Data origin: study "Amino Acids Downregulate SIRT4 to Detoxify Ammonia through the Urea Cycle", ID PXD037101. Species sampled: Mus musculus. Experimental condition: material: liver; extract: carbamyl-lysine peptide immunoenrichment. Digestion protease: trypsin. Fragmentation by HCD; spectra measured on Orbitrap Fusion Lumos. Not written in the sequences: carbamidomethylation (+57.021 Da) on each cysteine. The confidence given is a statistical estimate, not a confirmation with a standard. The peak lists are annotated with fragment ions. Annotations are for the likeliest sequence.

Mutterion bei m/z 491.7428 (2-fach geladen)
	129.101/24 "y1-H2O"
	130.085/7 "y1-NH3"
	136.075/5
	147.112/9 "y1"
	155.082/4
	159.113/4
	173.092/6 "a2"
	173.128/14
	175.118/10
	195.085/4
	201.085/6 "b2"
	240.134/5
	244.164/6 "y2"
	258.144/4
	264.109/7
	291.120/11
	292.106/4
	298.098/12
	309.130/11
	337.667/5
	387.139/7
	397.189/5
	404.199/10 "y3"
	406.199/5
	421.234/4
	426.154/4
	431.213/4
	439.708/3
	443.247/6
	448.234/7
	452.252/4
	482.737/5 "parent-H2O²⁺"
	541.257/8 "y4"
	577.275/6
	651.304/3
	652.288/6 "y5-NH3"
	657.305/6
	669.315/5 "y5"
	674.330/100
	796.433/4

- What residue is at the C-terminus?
  K, that is, lysine.

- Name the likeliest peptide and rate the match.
  - EALQHCPK (0.99)

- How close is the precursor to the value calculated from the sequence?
  Compared with the calculated m/z (491.7424), the error amounts to +0.9 ppm.